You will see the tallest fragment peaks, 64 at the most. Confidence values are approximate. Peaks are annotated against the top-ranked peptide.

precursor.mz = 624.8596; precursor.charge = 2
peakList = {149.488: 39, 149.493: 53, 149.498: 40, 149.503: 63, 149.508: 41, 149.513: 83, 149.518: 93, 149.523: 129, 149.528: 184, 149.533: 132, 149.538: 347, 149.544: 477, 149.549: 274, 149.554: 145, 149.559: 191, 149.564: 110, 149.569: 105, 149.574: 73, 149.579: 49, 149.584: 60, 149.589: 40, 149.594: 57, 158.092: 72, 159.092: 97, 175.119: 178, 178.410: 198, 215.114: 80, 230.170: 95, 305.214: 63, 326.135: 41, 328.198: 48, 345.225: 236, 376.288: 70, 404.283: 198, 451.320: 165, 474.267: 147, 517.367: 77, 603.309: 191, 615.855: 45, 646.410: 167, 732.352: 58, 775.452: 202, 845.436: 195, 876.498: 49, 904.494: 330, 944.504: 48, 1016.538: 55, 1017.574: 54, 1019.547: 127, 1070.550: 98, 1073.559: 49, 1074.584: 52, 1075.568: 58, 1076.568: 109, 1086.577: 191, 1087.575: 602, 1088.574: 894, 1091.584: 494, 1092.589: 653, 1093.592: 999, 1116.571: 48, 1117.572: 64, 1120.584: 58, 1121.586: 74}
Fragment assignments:
175.12,y1
345.23,y3
474.27,y4
603.31,y5
732.35,y6
845.44,y7
404.28,b1
517.37,b2
646.41,b3
775.45,b4
904.49,b5
1017.57,b6
158.09,y1-NH3
215.11,y2-NH3
328.20,y3-NH3
376.29,a1
876.50,a5
615.86,parent-H2O++
305.21,intact tag
What it could be:
1) (tmtpro)-VLEEELGR: very strong, 99%
Modified residues: a TMTpro tag on the N-terminus
Molecular formula: C48[13C]7H94N12[15N]2O18
Calculated mass: 1247.7046 Da
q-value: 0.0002
Protein: Atypical kinase COQ8B, mitochondrial (COQ8B, Q96D53)
Protein positions: 194-201
Neutral mass: 1247.705 Da

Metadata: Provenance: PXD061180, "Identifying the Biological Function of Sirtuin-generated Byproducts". Sample source (organism): Homo sapiens. Sample conditions: strain: HCT116; material: cell lysate; extract: soluble fraction after 48-58 °C heat gradient; multiplexed treatments: water control, O-acetyl-ADP-ribose, ADP-ribose, nicotinamide, NAD, AMP (1 mM each). The peptides come from proteins digested with trypsin. Setup: Orbitrap Fusion Lumos, HCD.